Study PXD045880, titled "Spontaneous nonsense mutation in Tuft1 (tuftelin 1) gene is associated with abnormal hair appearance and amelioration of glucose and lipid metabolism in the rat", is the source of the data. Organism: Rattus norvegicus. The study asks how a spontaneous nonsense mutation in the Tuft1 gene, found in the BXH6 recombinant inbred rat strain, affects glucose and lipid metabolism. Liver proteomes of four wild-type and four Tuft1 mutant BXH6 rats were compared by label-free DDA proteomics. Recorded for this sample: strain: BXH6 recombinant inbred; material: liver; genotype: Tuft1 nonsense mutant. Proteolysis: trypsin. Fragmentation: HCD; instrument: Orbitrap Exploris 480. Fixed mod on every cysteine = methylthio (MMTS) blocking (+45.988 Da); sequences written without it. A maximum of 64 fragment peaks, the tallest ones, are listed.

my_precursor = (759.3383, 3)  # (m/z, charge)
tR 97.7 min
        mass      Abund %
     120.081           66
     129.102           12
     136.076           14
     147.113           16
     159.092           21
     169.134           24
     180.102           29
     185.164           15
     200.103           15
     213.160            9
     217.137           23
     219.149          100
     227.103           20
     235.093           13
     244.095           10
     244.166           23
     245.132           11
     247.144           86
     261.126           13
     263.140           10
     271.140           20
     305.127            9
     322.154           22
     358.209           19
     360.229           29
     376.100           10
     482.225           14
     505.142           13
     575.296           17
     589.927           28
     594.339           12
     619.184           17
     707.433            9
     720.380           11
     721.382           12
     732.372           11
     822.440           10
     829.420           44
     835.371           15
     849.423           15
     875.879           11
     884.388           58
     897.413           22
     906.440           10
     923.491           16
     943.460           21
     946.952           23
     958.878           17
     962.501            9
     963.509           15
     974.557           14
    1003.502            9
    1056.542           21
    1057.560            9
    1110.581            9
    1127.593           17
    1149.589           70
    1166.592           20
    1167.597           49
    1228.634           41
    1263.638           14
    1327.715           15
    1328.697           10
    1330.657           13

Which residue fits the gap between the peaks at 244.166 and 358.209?
The two peaks differ by 114.043; this matches asparagine (N), residue mass 114.043.

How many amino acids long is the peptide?
Peptide length = 19 residues.

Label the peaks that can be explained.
{"120.081": "F immonium", "129.102": "y1-H2O", "147.113": "y1", "185.164": "VL-CO internal", "213.160": "VL internal", "219.149": "a2", "227.103": "PE internal", "244.095": "EN internal", "244.166": "y2", "247.144": "b2", "358.209": "y3", "360.229": "b3", "376.100": "CPE internal", "505.142": "PECE internal", "575.296": "y10++", "594.339": "y5", "619.184": "PECEN internal", "707.433": "y6", "822.440": "y7", "875.879": "y15-NH3++", "884.388": "y15++", "923.491": "y8", "958.878": "y16++", "1149.589": "y10", "1263.638": "y11"}

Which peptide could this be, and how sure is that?
FVLCPECENPETDLHVNPK (confident, 99%)
Likely interfering peptide: LM(ox)NESLMLVTALNPHIGYDK (3+, m/z 759.06): b2 261.126, y4 482.225, y6 732.372, y7 829.420, b7 835.371, y8 943.460, y9 1056.542, y11 1228.634